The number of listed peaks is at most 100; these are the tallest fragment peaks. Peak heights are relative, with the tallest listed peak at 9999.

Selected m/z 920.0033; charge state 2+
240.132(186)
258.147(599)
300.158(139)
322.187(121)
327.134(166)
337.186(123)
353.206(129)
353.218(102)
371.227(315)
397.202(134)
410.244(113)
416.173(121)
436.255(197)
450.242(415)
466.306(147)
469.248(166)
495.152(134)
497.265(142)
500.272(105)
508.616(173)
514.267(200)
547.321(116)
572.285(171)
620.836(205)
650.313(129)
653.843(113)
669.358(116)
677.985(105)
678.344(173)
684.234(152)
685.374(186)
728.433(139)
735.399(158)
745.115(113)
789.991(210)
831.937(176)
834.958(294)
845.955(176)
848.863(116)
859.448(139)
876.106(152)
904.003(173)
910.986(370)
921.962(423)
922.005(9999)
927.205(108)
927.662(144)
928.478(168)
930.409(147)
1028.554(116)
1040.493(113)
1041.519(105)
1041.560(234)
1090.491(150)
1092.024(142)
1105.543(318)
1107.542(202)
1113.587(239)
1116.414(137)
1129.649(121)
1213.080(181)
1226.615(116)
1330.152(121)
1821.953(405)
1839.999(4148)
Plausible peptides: {"AVSLIDKAETVYVAGFR": 0.90}
Monoisotopic mass: 1837.9938 Da; Error: -1.0 ppm; Backbone bonds with an ion: 9 of 16; Source protein: Transcriptional regulator IolR (iolR, A0A0H3C954); Stretches of unproven order: A1-V2, K7-A8, E9-T10, V11-V13, A14-G15, F16-R17
Assignments: 258.147 -> b3; 450.242 -> y4; 910.986 -> p-H2O 2+; 371.227 -> b4; 834.958 -> y15 2+; 620.836 -> y11 2+; 240.132 -> b3-H2O; 678.344 -> y12 2+; 466.306 -> b5-H2O; 322.187 -> y2; 669.358 -> y12-H2O 2+; 1028.554 -> b10; 1041.519 -> y9; 353.218 -> b4-H2O

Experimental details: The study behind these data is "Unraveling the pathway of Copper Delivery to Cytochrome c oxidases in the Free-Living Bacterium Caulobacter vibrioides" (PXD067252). The sample is from Caulobacter vibrioides NA1000. Sample details: strain: NA1000; material: whole cells. Digestion of the proteins employed trypsin. The experiment used timsTOF Pro as its mass spectrometer.